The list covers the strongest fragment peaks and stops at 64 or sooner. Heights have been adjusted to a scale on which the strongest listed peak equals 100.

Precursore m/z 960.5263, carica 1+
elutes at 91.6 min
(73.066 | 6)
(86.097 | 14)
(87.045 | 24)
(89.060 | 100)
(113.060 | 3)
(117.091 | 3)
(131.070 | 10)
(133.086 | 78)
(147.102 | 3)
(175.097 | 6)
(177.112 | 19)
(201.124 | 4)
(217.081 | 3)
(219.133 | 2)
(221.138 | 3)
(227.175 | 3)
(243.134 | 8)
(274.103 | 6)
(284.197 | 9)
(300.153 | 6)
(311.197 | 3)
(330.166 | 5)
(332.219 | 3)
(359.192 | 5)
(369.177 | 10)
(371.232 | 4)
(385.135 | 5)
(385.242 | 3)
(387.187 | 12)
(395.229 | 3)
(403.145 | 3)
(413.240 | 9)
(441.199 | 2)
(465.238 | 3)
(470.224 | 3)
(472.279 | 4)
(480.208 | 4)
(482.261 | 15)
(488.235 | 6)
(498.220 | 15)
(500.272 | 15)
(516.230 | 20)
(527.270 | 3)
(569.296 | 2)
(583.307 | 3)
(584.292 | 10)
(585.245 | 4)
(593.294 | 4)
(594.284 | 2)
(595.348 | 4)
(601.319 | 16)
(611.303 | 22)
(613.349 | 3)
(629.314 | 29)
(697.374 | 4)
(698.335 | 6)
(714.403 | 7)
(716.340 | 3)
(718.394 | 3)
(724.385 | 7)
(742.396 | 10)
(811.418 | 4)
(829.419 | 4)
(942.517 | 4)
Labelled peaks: 219.13 is y2 +SL, 332.22 is y3 +L, 718.39 is y7, 243.13 is b2 +IE, 330.17 is b3 +S, 516.23 is b5 +EG, 629.31 is b6 +L, 742.40 is b7 +L, 829.42 is b8 +S, 201.12 is y2-H2O, 613.35 is y6-H2O, 441.20 is b4-H2O, 498.22 is b5-H2O, 611.30 is b6-H2O, 724.39 is b7-H2O, 811.42 is b8-H2O, 488.24 is a5, 601.32 is a6, 714.40 is a7, 942.52 is precursor-H2O, 274.10 is int(SEG), 284.20 is int(GLL), 300.15 is int(EGL), 387.19 is int(SEGL), 403.15 is int(ESEG), 413.24 is int(EGLL), 86.10 is imm. L/I
Best candidate: IESEGLLSL (98%)
Monoisotopic mass: 959.5175 Da; Mass error: +1.6 ppm; Intensity explained: 38%; Bonds covered: 6 of 8; From protein: Small ribosomal subunit protein mS27 (MRPS27, Q92552); Taxon: Homo sapiens; Measured neutral mass: 959.519 Da

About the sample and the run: organism=Homo sapiens. The sample: strain: HMy2.C1R transfected with HLA-B*40:02; material: B lymphoblastoid cells; extract: HLA class I-bound peptides (W6/32 immunoaffinity, acid elution). These are peptides measured without any protease digest. Measured on Q Exactive (HCD).